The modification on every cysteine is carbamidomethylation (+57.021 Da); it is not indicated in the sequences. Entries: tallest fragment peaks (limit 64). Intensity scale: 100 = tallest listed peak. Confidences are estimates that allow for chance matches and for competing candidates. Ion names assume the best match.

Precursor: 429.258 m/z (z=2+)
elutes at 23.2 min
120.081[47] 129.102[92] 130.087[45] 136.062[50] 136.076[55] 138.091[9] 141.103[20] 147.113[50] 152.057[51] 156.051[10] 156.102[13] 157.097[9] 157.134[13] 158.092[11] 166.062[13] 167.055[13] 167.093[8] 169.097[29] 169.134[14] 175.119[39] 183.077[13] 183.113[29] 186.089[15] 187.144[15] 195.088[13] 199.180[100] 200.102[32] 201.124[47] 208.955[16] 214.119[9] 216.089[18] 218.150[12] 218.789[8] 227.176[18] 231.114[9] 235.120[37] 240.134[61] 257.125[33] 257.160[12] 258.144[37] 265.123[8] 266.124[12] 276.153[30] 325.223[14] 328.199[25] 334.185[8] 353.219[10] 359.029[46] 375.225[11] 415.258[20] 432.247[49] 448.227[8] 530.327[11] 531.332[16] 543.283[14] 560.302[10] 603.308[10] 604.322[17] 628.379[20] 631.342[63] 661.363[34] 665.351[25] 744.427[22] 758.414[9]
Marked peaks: {"y1 +K": 147.11, "y2 +E": 276.15, "y3 +V": 375.23, "y4 +G": 432.25, "y5 +Q": 560.30, "y6 +A": 631.34, "y7 +L": 744.43, "b2 +LL": 227.18, "y1-H2O": 129.10, "y1-NH3": 130.09, "y2-H2O": 258.14, "y5-NH3": 543.28, "a2": 199.18, "int. AQG": 257.13}
Shortlist:
1. LLAQGVEK, probability 0.99
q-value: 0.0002
Source protein: Ferrochelatase (hemH, B4F1Q1)
Location: 114-121
Precursor neutral mass: 856.501 Da

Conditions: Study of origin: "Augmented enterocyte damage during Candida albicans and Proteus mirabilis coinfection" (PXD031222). Species listed for the study: Candida albicans and Proteus mirabilis HI4320. Sample conditions: strain: HI4320; medium: KBM cell culture medium; treatment: none (unconditioned medium); time: 5 h. Cleaved with trypsin. Analysis was carried out on Q Exactive HF.